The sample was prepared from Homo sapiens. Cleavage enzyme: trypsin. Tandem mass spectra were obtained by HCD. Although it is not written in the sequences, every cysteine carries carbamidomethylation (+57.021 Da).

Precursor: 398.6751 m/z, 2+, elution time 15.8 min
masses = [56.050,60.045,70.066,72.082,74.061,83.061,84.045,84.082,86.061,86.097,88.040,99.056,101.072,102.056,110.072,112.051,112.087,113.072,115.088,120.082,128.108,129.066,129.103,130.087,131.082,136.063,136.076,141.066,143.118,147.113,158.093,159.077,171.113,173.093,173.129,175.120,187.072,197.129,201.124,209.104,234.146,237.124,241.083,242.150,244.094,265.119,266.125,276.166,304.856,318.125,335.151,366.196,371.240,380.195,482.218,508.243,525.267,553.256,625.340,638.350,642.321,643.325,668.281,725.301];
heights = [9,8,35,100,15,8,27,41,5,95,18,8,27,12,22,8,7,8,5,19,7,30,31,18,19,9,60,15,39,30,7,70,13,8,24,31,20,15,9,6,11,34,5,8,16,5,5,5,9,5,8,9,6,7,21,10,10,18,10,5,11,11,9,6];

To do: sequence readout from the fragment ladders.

From precursor m/z 398.6751 and charge 2+, the neutral mass comes to 795.336 Da.

y-ion ladder, read starting at the C-terminus, from H2O plus a proton (19.018):
y1 175.120: +156.102 = R
y2 335.151: +160.031 = C(+57.02)
y3 482.218: +147.067 = F
y4 553.256: +71.038 = A
y5 668.281: +115.025 = D
y6 725.301: +57.020 = G
MH+ - last y ion: 71.04 = A

We read the b series from the N-terminus, starting from a proton (1.007):
b? 129.066: +128.059 = maybe Q, or A + G; order not shown
b? 244.094: +115.028 = D

Sequence matched: AGDAFCR (theoretical mass 795.333 Da).

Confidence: firm
Ion assignments:
88.040 → imm(D)
101.072 → a2
112.087 → imm(R-NH3)
120.082 → imm(F)
129.066 → b2
158.093 → y1-NH3
175.120 → y1
244.094 → b3
318.125 → y2-NH3
335.151 → y2
482.218 → y3
553.256 → y4
668.281 → y5
725.301 → y6